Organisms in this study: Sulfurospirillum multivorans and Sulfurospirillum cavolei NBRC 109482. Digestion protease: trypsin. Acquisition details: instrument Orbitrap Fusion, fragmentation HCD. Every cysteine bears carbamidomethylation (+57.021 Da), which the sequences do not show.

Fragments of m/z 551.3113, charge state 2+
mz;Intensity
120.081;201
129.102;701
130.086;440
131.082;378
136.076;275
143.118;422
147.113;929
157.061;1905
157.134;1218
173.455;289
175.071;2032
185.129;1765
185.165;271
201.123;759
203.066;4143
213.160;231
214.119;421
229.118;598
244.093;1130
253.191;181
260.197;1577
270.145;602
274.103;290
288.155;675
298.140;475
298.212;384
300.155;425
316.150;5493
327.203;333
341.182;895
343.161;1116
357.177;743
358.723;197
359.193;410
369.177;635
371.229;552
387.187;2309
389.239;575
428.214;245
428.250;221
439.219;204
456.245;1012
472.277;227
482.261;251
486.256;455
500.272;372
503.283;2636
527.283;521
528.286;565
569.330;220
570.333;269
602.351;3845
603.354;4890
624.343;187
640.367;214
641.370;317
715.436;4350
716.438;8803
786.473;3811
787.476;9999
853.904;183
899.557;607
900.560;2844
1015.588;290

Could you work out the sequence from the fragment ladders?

The precursor sits at m/z 551.3113 with charge 2+, so the neutral mass is 1100.608 Da.

y series read C-terminus first; origin at water plus a proton (19.018):
y1 147.113: +128.095 = K
y2 260.197: +113.084 = L/I
y3 389.239: +129.042 = E
y4 503.283: +114.044 = N
y5 602.351: +99.068 = V
y6 715.436: +113.085 = L/I
y7 786.473: +71.037 = A
y8 899.557: +113.084 = L/I
MH+ - last y ion: 202.06 = a gap, perhaps A + M, or D + S

b series (read from the N-terminus; start 1.007, a proton):
b2 203.066: +202.059 = a gap, perhaps A + M, or D + S
b3 316.150: +113.084 = L/I
b4 387.187: +71.037 = A
b5 500.272: +113.085 = L/I

These steps get as far as <gap 202.059>LALVNELK, leaving the gaps open. I and L are not distinguished.

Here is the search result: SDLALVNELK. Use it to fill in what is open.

SD accounts for the 202.059 gap (calc. 202.059).
The whole peptide comes to 1100.608 Da, against 1100.608 measured.

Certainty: 0.99
Fragment matches:
y1-H2O: 129.102
y1-NH3: 130.086
y1: 147.113
internal-LA-CO: 157.134
a2: 175.071
internal-LA: 185.129
internal-LV-CO: 185.165
internal-DL-CO: 201.123
b2: 203.066
internal-LV: 213.160
internal-VN: 214.119
internal-DL: 229.118
internal-NE: 244.093
y2: 260.197
a3: 288.155
b3-H2O: 298.140
internal-LAL: 298.212
internal-DLA: 300.155
b3: 316.150
internal-LVN: 327.203
internal-VNE: 343.161
internal-NEL: 357.177
a4: 359.193
b4-H2O: 369.177
y3-H2O: 371.229
b4: 387.187
y3: 389.239
internal-LVNE: 456.245
a5: 472.277
b5-H2O: 482.261
y4-NH3: 486.256
b5: 500.272
y4: 503.283
y5: 602.351
y6: 715.436
y7: 786.473
y8: 899.557